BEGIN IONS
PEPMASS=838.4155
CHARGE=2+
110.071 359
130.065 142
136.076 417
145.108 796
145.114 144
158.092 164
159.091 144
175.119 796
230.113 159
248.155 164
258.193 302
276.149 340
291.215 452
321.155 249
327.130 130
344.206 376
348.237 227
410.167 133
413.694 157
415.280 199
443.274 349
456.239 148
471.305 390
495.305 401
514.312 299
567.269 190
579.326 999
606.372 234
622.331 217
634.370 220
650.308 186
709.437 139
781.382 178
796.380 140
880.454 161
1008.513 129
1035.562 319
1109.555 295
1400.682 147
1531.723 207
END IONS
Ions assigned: 175.119 is y(1); 579.326 is y(5); 781.382 is y(7); 880.454 is y(8); 1008.513 is y(9); 1109.555 is y(10); 1400.682 is y(12); 276.149 is b(1); 567.269 is b(3); 796.380 is b(5); 158.092 is y(1)-17; 321.155 is y(2)-17; 650.308 is b(4)-18; 248.155 is a(1); 230.113 is internal QT; 136.076 is imm. Y; 145.108 is tag ion
Best hit: [iTRAQ4plex]-MYQTQVSDAGLYR
Est. probability: 99%
Molecular formula: C70[13C]3H114N19[15N]O23S; Theoretical neutral mass: 1674.8157 Da; Precursor mass error: +0.4 ppm; Matched intensity: 49%; Bonds covered: 7 of 12; Source protein: Prostaglandin F2 receptor negative regulator (Ptgfrn, Q9WV91); Position in protein: 642-654; Stretches of unproven order: Y2-Q3, S7-D8, A9-Y12

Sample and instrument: Taxonomy: Mus musculus. Recorded for this sample: material: sperm; itraq mix: Cmtm4 knockout and wild type. Protease: trypsin. The instrument in this experiment was Q Exactive.